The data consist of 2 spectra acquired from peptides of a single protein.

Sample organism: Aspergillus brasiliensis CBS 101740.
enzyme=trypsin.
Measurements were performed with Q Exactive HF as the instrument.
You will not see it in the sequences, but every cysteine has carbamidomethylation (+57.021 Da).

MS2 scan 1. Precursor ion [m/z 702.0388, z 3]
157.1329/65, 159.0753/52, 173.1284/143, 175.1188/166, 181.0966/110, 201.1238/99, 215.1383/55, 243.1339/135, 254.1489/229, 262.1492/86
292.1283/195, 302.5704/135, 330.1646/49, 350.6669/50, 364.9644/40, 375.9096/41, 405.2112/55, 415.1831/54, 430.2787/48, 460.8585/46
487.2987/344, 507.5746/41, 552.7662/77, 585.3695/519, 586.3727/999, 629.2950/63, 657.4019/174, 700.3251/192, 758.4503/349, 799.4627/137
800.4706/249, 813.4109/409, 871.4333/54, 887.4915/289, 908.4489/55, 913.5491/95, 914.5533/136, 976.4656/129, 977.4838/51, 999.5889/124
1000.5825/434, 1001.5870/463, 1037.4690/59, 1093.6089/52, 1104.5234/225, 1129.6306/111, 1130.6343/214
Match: KGEADQAIYQLETAVGAAIR - almost certain
Marked peaks:
175.1188: y1
215.1383: LE-CO internal
243.1339: LE internal
292.1283: YQ internal
350.6669: b7^2+
405.2112: IYQ internal
430.2787: y4
487.2987: y5
552.7662: b10^2+
586.3727: y6
629.2950: b6
657.4019: y7
700.3251: b7
758.4503: y8
813.4109: b8
887.4915: y9
976.4656: b9
1000.5825: y10
1001.5870: y10 iso1
1104.5234: b10

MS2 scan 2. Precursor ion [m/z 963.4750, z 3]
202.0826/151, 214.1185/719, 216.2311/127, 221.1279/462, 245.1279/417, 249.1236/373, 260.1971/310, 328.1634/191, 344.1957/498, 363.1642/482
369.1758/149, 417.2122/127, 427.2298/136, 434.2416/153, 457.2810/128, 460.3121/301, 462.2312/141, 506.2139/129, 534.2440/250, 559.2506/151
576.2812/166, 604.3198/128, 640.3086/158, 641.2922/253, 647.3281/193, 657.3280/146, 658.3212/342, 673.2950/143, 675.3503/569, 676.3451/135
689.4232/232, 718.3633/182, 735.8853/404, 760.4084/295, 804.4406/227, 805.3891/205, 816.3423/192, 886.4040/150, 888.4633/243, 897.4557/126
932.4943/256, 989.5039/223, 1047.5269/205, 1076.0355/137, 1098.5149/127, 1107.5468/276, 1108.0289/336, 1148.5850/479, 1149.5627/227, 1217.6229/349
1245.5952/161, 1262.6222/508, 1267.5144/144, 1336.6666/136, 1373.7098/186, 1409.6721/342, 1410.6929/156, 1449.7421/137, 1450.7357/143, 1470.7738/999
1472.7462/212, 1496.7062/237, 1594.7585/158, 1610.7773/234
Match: TFNVNVPFVLM[+15.9949]NSFNTDQDTQSIIK - almost certain
Marked peaks:
202.0826: NS internal
214.1185: NV internal
221.1279: a2
245.1279: PF internal
249.1236: b2
260.1971: y2
328.1634: NVN internal
344.1957: VPF internal
363.1642: b3
427.2298: NVNV internal
434.2416: a4
457.2810: PFVL internal
460.3121: y4
462.2312: b4
559.2506: b5-NH3
576.2812: b5
604.3198: PFVLM[+15.9949] internal
657.3280: b6-H2O
658.3212: b6-NH3
675.3503: b6
689.4232: y6
718.3633: PFVLM[+15.9949]N internal
804.4406: y7
932.4943: y8
1047.5269: y9
1098.5149: y19-H2O^2+
1107.5468: y19^2+
1148.5850: y10
1245.5952: y11-NH3
1262.6222: y11
1409.6721: y12
1496.7062: y13
1610.7773: y14

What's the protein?
UTP--glucose-1-phosphate uridylyltransferase (ASPBRDRAFT_59659, A0A1L9U4G0).

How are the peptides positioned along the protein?
TFNVNVPFVLMNSFNTDQDTQSIIK (167-191), KGEADQAIYQLETAVGAAIR (372-391).

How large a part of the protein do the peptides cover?
The peptides cover 45 of the 521 residues, i.e. 9%.